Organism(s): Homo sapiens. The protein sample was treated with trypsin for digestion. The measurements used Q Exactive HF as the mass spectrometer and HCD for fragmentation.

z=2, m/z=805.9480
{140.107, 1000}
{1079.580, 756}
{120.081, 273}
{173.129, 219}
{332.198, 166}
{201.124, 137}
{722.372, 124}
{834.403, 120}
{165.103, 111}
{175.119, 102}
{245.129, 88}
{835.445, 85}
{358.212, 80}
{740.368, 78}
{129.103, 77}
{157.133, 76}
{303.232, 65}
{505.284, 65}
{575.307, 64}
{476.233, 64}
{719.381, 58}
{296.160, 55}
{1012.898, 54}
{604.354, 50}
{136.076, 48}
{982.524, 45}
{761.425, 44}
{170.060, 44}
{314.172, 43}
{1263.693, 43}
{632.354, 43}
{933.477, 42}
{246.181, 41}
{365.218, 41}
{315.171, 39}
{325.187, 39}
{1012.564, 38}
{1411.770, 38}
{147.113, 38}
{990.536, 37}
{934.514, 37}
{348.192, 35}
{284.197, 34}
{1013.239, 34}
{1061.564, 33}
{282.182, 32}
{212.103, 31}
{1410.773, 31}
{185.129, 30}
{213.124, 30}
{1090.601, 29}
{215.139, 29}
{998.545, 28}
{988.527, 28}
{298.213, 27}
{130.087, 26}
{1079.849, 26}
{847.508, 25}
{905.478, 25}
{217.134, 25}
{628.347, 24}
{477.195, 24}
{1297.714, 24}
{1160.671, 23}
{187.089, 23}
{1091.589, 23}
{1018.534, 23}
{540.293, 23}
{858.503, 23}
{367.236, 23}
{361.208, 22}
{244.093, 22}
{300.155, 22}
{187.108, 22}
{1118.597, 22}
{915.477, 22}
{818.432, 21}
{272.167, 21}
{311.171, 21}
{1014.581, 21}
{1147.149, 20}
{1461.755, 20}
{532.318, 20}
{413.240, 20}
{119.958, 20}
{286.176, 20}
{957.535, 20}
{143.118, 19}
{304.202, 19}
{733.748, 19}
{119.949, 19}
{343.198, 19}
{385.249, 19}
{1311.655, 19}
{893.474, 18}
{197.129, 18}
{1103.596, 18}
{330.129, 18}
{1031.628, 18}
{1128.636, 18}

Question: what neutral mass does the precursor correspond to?
1609.881 Da; that is (m/z − 1.00728) times 2.

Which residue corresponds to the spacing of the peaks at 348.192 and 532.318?
The difference is 184.126, which corresponds to lysine (K) with propionylation, residue mass 184.121.

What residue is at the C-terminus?
The residue is lysine (K).

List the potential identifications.
1. SIFK[Propionyl]PFIFVDDVK (90%)

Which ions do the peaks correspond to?
147.113 is y(1), 246.181 is y(2), 361.208 is y(3), 476.233 is y(4), 575.307 is y(5), 722.372 is y(6), 982.524 is y(8), 1079.580 is y(9), 540.293 is y(9)(2+), 1263.693 is y(10), 632.354 is y(10)(2+), 1410.773 is y(11), 201.124 is b(2), 348.192 is b(3), 532.318 is b(4), 129.103 is y(1)-H2O, 130.087 is y(1)-NH3, 343.198 is y(3)-H2O, 818.432 is y(7)-NH3, 1061.564 is y(9)-H2O, 173.129 is a(2), 330.129 is internal-VDD, 358.212 is internal-PFI, 477.195 is internal-FVDD, 505.284 is internal-PFIF, 604.354 is internal-PFIFV, 719.381 is internal-PFIFVD, 120.081 is F immonium, 1411.770 is y(11) 13C

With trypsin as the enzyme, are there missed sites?
It has none.

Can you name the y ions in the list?
y1, y2, y3, y4, y5, y6, y8, y9, y10 and y11.

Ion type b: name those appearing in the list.
b2, b3 and b4.

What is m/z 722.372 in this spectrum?
For m/z 722.372, the assignment is y(6): the last 6 residues (FVDDVK), charge 1+.